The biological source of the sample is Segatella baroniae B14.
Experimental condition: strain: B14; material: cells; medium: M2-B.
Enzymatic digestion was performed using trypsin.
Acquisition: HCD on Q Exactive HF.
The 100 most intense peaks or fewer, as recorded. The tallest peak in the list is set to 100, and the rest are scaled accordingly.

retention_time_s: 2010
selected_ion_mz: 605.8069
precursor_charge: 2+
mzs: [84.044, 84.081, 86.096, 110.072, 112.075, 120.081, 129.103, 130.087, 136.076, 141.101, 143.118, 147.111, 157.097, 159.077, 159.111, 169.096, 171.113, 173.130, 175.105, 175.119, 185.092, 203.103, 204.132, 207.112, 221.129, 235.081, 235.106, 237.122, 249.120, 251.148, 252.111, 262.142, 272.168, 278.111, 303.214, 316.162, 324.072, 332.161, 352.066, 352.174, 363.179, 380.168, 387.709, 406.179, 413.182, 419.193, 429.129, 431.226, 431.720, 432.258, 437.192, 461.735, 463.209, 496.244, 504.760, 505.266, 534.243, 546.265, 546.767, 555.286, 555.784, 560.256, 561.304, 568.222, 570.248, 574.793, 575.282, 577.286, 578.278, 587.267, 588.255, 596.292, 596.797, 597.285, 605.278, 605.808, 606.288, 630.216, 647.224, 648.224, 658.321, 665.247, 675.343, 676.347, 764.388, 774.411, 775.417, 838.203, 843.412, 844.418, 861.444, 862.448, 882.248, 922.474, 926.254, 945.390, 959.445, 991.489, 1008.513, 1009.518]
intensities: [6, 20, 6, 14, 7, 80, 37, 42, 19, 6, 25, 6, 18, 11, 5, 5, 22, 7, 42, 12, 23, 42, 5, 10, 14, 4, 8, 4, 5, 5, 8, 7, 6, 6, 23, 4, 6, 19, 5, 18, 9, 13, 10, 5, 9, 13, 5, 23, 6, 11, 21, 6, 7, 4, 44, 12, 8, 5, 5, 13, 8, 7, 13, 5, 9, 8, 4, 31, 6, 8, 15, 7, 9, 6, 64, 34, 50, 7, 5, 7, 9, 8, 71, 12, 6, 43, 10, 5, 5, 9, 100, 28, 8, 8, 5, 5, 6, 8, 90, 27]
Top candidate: TTFSVNEEKR (secure)
Modifications: none; Chemical formula: C51H83N15O19; Explained intensity: 55%; Bonds covered: 9 of 9; Taxon: Segatella baroniae; Measured neutral mass: 1209.599 Da
Marked peaks: 175.119 is y_1+ | 303.214 is y_2+ | 432.258 is y_3+ | 561.304 is y_4+ | 675.343 is y_5+ | 774.411 is y_6+ | 387.709 is y_6++ | 861.444 is y_7+ | 431.226 is y_7++ | 1008.513 is y_8+ | 504.760 is y_8++ | 555.286 is y_9++ | 203.103 is b_2+ | 658.321 is y_5-NH3+ | 844.418 is y_7-NH3+ | 991.489 is y_8-NH3+ | 496.244 is y_8-NH3++ | 185.092 is b_2-H2O+ | 332.161 is b_3-H2O+ | 419.193 is b_4-H2O+ | 175.105 is a_2+ | 596.797 is prec-H2O++ | 605.808 is prec++ | 207.112 is int(FS-CO) | 235.106 is int(FS) | 84.044 is imm(E-H2O) | 84.081 is imm(K-NH3) | 120.081 is imm(F) | 505.266 is y_8++ isotope | 555.784 is y_9++ isotope | 676.347 is y_5+ isotope | 775.417 is y_6+ isotope | 862.448 is y_7+ isotope | 1009.518 is y_8+ isotope